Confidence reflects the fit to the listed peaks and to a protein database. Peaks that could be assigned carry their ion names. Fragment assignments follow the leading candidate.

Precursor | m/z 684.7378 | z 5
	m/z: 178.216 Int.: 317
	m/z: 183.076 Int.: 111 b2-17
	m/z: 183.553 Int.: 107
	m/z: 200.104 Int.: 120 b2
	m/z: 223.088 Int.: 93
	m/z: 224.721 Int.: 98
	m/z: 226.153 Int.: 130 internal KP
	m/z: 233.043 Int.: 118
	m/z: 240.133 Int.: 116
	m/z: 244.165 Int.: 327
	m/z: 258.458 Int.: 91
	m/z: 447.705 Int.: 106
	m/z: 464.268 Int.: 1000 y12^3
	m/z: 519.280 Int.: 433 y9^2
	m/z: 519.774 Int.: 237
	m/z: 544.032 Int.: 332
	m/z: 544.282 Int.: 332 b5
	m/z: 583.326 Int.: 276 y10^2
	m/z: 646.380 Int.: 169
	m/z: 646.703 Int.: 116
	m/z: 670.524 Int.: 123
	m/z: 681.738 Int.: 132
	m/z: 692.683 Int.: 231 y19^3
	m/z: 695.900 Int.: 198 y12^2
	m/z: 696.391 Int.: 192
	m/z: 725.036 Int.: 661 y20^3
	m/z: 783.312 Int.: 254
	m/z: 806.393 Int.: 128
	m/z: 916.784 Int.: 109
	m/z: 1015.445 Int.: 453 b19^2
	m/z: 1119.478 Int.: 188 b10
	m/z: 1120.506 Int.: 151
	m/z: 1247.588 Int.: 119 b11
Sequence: AQTDKETSEEKPPAEGSEDPKKPPRPQEGTR
How sure: fairly confident
Not ruled out: nothing close
Chemical formula: C142H231N43O55
Explained intensity: 56%
Bond coverage: 8 of 30
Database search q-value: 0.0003
Protein's organism: Homo sapiens
Precursor neutral mass: 3418.653 Da
Residues whose order the peaks leave open: A1-Q2, T3-K5, E6-E10, P13-D19, P20-K21, P23-R31

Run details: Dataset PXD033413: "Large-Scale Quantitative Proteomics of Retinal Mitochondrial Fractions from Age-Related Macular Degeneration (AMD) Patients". The sample material stems from Homo sapiens. Sample details: material: retinal pigment epithelium, organelle-enriched fraction; clinical group: no AMD (Minnesota Grading System stage 1). The enzyme used for digestion was trypsin. Data were collected on Orbitrap Fusion Lumos.